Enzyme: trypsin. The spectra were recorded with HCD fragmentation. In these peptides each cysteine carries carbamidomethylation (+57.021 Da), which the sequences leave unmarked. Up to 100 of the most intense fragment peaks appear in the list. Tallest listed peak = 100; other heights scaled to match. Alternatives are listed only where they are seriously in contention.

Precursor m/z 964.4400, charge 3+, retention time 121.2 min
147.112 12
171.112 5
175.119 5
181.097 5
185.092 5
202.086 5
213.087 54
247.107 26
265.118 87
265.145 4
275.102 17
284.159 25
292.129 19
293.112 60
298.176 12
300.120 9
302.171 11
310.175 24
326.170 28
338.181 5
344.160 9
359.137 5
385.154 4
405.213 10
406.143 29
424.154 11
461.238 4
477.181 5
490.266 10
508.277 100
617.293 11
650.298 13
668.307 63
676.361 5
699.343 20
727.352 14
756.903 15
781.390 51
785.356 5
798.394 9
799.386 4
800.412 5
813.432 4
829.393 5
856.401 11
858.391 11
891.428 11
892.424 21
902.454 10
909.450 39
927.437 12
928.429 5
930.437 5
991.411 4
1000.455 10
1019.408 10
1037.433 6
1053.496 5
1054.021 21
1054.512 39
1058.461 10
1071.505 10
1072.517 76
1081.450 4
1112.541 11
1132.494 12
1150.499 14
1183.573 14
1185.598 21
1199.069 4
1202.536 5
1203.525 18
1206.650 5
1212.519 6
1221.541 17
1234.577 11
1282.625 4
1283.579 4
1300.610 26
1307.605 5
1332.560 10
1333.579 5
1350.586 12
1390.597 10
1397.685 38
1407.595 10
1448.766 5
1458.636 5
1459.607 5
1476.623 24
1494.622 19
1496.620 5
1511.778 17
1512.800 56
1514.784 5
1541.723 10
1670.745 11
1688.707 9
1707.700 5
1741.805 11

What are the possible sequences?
{"EYMAGNFSHLAEGSPDIYQLCPTYK": "99%"}

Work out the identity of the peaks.
147.112 [y1]; 185.092 [SP internal]; 213.087 [PD internal]; 265.118 [a2]; 275.102 [b2-H2O]; 292.129 [YQ internal]; 293.112 [b2]; 300.120 [SPD internal]; 310.175 [y2]; 326.170 [PDI internal]; 338.181 [SHL internal]; 359.137 [CPT internal]; 405.213 [IYQ internal]; 406.143 [b3-H2O]; 424.154 [b3]; 477.181 [b4-H2O]; 490.266 [y4-H2O]; 508.277 [y4]; 617.293 [PDIYQ internal]; 650.298 [y5-H2O]; 668.307 [y5]; 699.343 [y11++]; 781.390 [y6]; 891.428 [y7-H2O]; 892.424 [y7-NH3]; 909.450 [y7]; 1019.408 [b9-H2O]; 1054.512 [y8-H2O]; 1072.517 [y8]; 1132.494 [b10-H2O]; 1150.499 [b10]; 1185.598 [y9]; 1199.069 [y21++]; 1203.525 [b11-H2O]; 1221.541 [b11]; 1234.577 [y22++]; 1282.625 [y10-H2O]; 1283.579 [y10-NH3]; 1300.610 [y10]; 1332.560 [b12-H2O]; 1350.586 [b12]; 1390.597 [b13-NH3]; 1397.685 [y11]; 1407.595 [b13]; 1476.623 [b14-H2O]; 1494.622 [b14]; 1541.723 [y13]; 1670.745 [y14]; 1688.707 [b16-H2O]; 1741.805 [y15]

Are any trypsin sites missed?
No, none.

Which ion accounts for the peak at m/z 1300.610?
The ion y10 gives the peak at m/z 1300.610; it corresponds to the last 10 residues (DIYQLCPTYK), charge 1+.

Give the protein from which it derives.
Transglycosylase SLT domain-containing protein (Bd1220, Q6MNM6, Bdellovibrio bacteriovorus), residues 88 to 112.

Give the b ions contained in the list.
b2, b3, b10, b11, b12, b13 and b14.